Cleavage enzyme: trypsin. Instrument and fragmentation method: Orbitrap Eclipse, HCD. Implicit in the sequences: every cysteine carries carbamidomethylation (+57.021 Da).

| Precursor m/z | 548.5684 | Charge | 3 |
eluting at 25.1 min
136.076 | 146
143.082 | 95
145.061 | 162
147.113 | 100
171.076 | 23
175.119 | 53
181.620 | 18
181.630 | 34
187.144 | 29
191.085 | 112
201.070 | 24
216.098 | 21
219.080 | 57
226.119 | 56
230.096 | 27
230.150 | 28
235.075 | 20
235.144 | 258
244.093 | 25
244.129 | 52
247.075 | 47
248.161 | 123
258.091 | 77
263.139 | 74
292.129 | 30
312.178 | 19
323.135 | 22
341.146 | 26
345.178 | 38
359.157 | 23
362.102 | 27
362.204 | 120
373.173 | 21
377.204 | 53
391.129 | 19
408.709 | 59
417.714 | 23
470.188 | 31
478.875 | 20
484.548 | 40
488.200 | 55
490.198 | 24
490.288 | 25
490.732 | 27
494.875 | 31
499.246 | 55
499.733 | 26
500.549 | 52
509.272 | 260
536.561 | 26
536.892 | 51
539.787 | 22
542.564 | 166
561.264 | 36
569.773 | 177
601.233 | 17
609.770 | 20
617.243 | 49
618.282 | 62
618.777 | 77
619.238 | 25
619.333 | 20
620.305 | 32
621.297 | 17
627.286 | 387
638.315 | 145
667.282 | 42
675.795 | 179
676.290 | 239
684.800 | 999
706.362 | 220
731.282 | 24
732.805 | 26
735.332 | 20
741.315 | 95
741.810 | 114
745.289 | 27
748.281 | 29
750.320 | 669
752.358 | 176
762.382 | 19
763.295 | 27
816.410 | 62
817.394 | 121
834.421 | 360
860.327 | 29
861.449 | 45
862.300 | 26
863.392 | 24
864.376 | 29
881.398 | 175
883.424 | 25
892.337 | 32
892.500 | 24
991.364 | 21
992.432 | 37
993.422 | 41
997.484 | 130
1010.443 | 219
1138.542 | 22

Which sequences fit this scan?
{"GSMDDKEENEFNTK": 0.99}

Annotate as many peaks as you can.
[(145.06, "b2"), (147.11, "y1"), (191.09, "int SM-CO"), (201.07, "int SM-H2O"), (216.10, "int NT"), (219.08, "int SM"), (230.15, "y2-H2O"), (244.09, "int EN"), (244.13, "int DK"), (247.08, "int MD"), (248.16, "y2"), (258.09, "b3-H2O"), (345.18, "y3-NH3"), (359.16, "int DDK"), (362.10, "int MDD"), (362.20, "y3"), (373.17, "int DKE"), (391.13, "b4"), (488.20, "int DDKE"), (490.20, "int MDDK"), (500.55, "y12^3"), (509.27, "y4"), (542.56, "parent-H2O^3"), (561.26, "y9-NH3^2"), (569.77, "y9^2"), (618.28, "y10-H2O^2"), (618.78, "y10-NH3^2"), (620.31, "y5-H2O"), (627.29, "y10^2"), (638.32, "y5"), (675.80, "y11-H2O^2"), (676.29, "y11-NH3^2"), (684.80, "y11^2"), (735.33, "y6-NH3"), (741.32, "y12-H2O^2"), (741.81, "y12-NH3^2"), (745.29, "b7-H2O"), (750.32, "y12^2"), (752.36, "y6"), (763.30, "b7"), (863.39, "y7-H2O"), (864.38, "y7-NH3"), (881.40, "y7"), (892.34, "b8"), (992.43, "y8-H2O"), (993.42, "y8-NH3"), (1010.44, "y8"), (1138.54, "y9")]